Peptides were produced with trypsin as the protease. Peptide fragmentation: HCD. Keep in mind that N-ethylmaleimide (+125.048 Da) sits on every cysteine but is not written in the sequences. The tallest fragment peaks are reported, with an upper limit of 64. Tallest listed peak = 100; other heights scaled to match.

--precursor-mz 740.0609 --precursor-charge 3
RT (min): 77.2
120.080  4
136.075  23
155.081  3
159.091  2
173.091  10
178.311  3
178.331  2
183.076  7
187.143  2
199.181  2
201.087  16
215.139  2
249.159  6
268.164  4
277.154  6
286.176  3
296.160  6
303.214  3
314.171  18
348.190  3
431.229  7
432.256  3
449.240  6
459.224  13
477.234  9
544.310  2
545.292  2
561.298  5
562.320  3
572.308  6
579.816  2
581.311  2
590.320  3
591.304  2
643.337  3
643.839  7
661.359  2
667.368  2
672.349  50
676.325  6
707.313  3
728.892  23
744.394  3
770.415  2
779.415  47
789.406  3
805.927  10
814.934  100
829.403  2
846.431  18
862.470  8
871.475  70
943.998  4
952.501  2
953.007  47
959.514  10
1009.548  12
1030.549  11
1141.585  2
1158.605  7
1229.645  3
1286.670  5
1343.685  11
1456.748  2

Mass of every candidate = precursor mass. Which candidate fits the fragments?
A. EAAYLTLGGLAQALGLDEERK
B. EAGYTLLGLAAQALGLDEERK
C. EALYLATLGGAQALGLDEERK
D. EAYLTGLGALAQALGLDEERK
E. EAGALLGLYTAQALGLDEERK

Answer: C
The b and y ions that match come to 15 for A, 13 for B, 25 for C, 15 for D and 13 for E.

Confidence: confident, 99%
Fragment matches: 136.08: immonium Y | 173.09: a2 | 183.08: b2-H2O | 187.14: int. TL-CO | 201.09: b2 | 215.14: int. TL | 249.16: int. LY-CO | 277.15: int. LY | 286.18: a3 | 296.16: b3-H2O | 303.21: y2 | 314.17: b3 | 348.19: int. ALY | 432.26: y3 | 449.24: a4 | 459.22: b4-H2O | 477.23: b4 | 561.30: y4 | 562.32: a5 | 572.31: b5-H2O | 590.32: b5 | 643.84: y12++ | 661.36: b6 | 672.35: y13++ | 676.33: y5 | 728.89: y14++ | 744.39: b7-H2O | 770.42: y15-H2O++ | 779.42: y15++ | 789.41: y6 | 805.93: y16-H2O++ | 814.93: y16++ | 829.40: y7-NH3 | 846.43: y7 | 862.47: y17-H2O++ | 871.48: y17++ | 944.00: y18-H2O++ | 953.01: y18++ | 959.51: y8 | 1009.55: y19++ | 1030.55: y9 | 1141.59: y10-NH3 | 1158.61: y10 | 1229.65: y11 | 1286.67: y12 | 1343.69: y13